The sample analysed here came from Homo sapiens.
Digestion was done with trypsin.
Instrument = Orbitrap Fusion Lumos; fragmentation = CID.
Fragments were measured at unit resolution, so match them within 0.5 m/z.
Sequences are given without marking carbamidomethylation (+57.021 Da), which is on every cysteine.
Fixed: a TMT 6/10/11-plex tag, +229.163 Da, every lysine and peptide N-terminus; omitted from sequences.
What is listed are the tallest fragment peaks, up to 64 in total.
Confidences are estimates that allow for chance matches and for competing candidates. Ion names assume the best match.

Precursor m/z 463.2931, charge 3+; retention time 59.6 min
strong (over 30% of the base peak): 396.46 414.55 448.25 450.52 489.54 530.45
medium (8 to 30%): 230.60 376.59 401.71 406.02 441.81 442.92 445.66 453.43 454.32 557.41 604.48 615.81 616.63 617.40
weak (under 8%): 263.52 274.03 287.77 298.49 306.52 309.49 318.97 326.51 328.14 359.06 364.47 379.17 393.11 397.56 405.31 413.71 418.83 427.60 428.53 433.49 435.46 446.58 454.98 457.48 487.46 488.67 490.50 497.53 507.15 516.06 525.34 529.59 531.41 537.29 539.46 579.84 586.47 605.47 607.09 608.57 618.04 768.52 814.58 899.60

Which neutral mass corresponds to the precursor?
M = (m/z − 1.00728) × 3 = 1386.857 Da.

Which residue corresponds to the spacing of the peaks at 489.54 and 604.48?
Subtraction gives 114.94, which matches the residue mass of aspartate (D) (115.03).

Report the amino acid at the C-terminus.
K = lysine.

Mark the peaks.
ion	m/z
y_1 +K	376.59
y_2 +L	489.54
y_3 +D	604.48
y_5 +PL	814.58
b_2 +RT	487.46
b_5^2 +SPL	393.11
b_6 +D	899.60
b_6^2	450.52
b_7^2 +L	507.15
y_3-H2O	586.47
b_3-NH3	557.41
y_2 isotope	490.50
y_3 isotope	605.47

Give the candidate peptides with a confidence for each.
RTSPLDLK (high)

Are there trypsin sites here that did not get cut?
Total missed: 1 (after R1).

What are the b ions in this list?
b2, b5, b6 and b7.